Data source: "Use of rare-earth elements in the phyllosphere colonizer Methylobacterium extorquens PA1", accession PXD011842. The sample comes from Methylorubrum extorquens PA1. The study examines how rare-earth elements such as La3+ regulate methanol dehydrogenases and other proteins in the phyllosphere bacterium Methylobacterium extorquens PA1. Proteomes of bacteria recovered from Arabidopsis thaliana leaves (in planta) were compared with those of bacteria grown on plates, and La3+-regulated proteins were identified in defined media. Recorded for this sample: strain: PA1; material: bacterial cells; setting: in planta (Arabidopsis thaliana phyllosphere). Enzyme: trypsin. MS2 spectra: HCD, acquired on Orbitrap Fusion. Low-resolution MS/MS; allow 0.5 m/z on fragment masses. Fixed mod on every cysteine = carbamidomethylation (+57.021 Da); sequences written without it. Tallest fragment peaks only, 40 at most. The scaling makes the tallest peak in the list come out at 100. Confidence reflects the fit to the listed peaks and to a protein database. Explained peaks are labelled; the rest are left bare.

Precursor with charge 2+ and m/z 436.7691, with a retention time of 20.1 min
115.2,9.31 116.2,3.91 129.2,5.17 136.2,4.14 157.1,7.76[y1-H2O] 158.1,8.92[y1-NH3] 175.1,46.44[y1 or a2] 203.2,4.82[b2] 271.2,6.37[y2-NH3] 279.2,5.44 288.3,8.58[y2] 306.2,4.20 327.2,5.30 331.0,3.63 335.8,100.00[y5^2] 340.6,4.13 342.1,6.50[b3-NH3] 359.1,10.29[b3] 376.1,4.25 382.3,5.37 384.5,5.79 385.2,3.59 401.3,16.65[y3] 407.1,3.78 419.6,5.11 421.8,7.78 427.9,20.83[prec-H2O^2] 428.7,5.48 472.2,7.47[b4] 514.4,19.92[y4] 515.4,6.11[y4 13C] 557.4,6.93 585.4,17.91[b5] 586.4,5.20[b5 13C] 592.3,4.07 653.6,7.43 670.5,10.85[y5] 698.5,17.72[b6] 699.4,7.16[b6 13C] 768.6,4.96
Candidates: {"SDRIILR": "fairly high, 95%"}
Theoretical neutral mass: 871.5240 Da | Matched intensity: 75% | Backbone bonds with an ion: 5 of 6 | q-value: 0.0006 | Neutral mass: 871.524 Da | Order not fixed by the main ion series: S1-D2